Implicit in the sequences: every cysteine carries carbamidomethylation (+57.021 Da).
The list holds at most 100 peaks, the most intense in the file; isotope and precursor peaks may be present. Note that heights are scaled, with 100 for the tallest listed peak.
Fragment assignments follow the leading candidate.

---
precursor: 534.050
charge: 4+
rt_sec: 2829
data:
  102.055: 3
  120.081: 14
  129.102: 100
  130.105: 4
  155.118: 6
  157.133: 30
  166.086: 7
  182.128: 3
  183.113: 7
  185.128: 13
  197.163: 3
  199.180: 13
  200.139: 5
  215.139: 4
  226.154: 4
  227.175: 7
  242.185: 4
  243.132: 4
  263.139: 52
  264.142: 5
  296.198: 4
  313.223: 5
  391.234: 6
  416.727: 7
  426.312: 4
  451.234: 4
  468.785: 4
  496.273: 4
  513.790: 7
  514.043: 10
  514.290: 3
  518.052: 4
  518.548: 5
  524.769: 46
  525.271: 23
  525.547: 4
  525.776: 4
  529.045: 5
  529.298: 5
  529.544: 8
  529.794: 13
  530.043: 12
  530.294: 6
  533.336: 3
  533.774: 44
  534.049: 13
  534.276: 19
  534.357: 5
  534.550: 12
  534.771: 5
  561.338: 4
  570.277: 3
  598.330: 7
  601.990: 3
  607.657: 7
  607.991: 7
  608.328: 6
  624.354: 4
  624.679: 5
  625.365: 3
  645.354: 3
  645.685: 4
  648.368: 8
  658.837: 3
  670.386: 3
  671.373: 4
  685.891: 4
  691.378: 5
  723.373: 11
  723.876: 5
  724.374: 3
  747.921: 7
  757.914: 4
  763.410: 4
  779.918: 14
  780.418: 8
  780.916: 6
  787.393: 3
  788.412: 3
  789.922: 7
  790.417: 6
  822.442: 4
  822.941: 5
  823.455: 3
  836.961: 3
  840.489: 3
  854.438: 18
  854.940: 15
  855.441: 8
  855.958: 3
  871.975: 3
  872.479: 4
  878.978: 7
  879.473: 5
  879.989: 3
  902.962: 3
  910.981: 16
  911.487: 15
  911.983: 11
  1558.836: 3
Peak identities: 166.09 is y1; 263.14 is y2; 391.23 is y3; 561.34 is y5; 648.37 is y6; 763.41 is y7; 789.92 is y14(2+); 854.44 is y15(2+); 910.98 is y16(2+); 607.66 is y16(3+); 645.35 is y17(3+); 200.14 is b2; 313.22 is b3; 426.31 is b4; 670.39 is b6; 685.89 is b12(2+); 871.98 is b16(2+); 624.35 is b17(3+); 822.44 is y15-64(2+); 878.98 is y16-64(2+); 182.13 is b2-18; 183.11 is b2-17; 296.20 is b3-17; 518.05 is precursor-64(4+); 529.54 is precursor-18(4+); 529.79 is precursor-17(4+); 534.05 is precursor(4+); 102.06 is imm E; 120.08 is imm F; 264.14 is y2 13C; 530.04 is precursor-17(4+) 13C; 530.29 is precursor-17(4+) 13C2; 607.99 is y16(3+) 13C; 608.33 is y16(3+) 13C2; 645.69 is y17(3+) 13C; 790.42 is y14(2+) 13C; 822.94 is y15-64(2+) 13C; 854.94 is y15(2+) 13C; 855.44 is y15(2+) 13C2; 872.48 is b16(2+) 13C; 879.47 is y16-64(2+) 13C; 911.49 is y16(2+) 13C; 911.98 is y16(2+) 13C2
Shortlist:
#1 KAILEDM[+15.9949]VRLGKDSGLKPF (confidence 99%)
Mods: oxidation on M7; Elemental formula: C95H161N25O28S; Calculated monoisotopic mass: 2132.1664 Da; Backbone bonds with an ion: 11 of 18; Source protein: Long-chain-fatty-acid--CoA ligase 1 (ACSL1, P33121); Position in protein: 632-650; Species: Homo sapiens; Stretches of unproven order: K1-A2, M7-K12, G15-L16

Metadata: The sample was obtained from Homo sapiens. Peptide fragmentation: HCD.